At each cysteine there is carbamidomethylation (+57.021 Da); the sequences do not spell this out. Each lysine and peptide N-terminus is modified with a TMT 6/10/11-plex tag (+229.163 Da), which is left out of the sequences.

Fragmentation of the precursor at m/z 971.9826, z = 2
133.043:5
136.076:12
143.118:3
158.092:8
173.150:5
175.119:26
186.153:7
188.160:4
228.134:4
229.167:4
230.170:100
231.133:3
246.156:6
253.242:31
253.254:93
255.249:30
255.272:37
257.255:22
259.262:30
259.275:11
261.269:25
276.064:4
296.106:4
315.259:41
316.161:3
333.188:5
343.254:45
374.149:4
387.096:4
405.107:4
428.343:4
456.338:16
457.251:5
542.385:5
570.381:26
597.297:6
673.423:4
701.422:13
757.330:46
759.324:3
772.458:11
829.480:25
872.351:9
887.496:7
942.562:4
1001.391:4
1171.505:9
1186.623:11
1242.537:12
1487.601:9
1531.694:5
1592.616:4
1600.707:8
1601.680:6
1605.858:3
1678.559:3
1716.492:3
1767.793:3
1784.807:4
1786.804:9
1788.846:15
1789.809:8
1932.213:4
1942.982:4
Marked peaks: 175.119 = y1 +R | 246.156 = y2 +A | 333.188 = y3 +S | 597.297 = y5 +YT | 757.330 = y6 +C | 872.351 = y7 +D | 1001.391 = y8 +E | 1171.505 = y10 +GI | 1242.537 = y11 +A | 1600.707 = y14 +LNM | 343.254 = b1 +L | 456.338 = b2 +L | 570.381 = b3 +N | 701.422 = b4 +M | 772.458 = b5 +A | 829.480 = b6 +G | 942.562 = b7 +I | 1186.623 = b9 +ED | 158.092 = y1-NH3 | 316.161 = y3-NH3 | 315.259 = a1 | 428.343 = a2 | 542.385 = a3 | 673.423 = a4 | 228.134 = internal LN | 276.064 = internal DC | 374.149 = internal NMAG | 387.096 = internal EDC-H2O | 405.107 = internal EDC | 133.043 = imm(C(cam)) | 136.076 = imm(Y) | 230.170 = cleaved tag
Peptide candidates:
- LLNMAGIEDCYTSAR, firm, 99%
Calculated monoisotopic mass: 1941.9491 Da
Intensity explained: 54%
Bonds covered: 13 of 14
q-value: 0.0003
Taxon: Mytilus galloprovincialis
Residues whose order the peaks leave open: Y11-T12

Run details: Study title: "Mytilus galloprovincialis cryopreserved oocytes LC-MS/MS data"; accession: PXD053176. Organism of origin: Mytilus galloprovincialis. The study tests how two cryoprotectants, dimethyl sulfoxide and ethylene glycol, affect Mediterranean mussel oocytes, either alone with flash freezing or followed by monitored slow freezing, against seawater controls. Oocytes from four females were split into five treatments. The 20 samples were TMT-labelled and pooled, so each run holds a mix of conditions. Experimental condition: material: oocytes; multiplexed conditions: seawater control, DMSO 1.5 M, ethylene glycol 1.5 M, each cryoprotectant with flash freezing or monitored slow freezing; fraction: 4. Proteolytic enzyme: trypsin. The data come from LTQ Orbitrap Elite.